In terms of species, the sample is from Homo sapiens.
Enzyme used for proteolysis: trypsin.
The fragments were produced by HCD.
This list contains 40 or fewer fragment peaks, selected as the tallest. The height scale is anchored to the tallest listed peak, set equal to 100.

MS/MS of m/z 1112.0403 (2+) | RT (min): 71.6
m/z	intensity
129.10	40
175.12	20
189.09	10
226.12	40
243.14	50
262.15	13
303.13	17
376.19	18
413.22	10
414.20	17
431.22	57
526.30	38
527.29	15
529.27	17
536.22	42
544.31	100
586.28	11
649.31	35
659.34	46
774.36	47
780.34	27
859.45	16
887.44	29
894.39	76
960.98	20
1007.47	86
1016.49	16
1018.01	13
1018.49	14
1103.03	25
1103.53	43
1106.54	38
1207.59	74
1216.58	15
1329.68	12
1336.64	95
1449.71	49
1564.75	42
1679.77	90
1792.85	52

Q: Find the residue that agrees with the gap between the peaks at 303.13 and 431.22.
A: Spacing 128.09 -> lysine (K), residue mass 128.09.

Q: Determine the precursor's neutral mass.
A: Using (m/z − 1.00728) × 2, the mass is 2222.066 Da.

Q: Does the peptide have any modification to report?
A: Yes, the peptide carries carbamidomethylation on C16.

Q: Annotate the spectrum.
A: b5+ 544.31, y11+ 1336.64, y14+ 1679.77, y8+ 1007.47, y7+ 894.39, y10+ 1207.59, b4+ 431.22, y15+ 1792.85, int NK 243.14, y12+ 1449.71, b7+ 774.36, b6+ 659.34, parent-NH3++ 1103.53, y4+ 536.22, y13+ 1564.75, y9+ 1106.54, b5-H2O+ 526.30, y5+ 649.31, b8+ 887.44, y6+ 780.34, parent-H2O++ 1103.03, y1+ 175.12, y16++ 960.98, y3+ 376.19, b4-NH3+ 414.20, b3+ 303.13, b9+ 1016.49, a8+ 859.45, b5-NH3+ 527.29, y2+ 262.15, y17++ 1018.01, b12+ 1329.68, b2+ 189.09, b4-H2O+ 413.22

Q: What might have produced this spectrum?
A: TSNKIDDIETVINMLC[Carbamidomethyl]NSR 0.99

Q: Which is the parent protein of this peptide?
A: Sperm equatorial segment protein 1 (SPESP1, Q6UW49), residues 289 to 307.

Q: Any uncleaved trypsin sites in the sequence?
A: 1, after K4.

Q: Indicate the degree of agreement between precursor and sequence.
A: Theory gives m/z 1112.0408; the error is then -0.5 ppm.

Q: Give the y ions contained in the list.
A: y1, y2, y3, y4, y5, y6, y7, y8, y9, y10, y11, y12, y13, y14, y15, y16 and y17.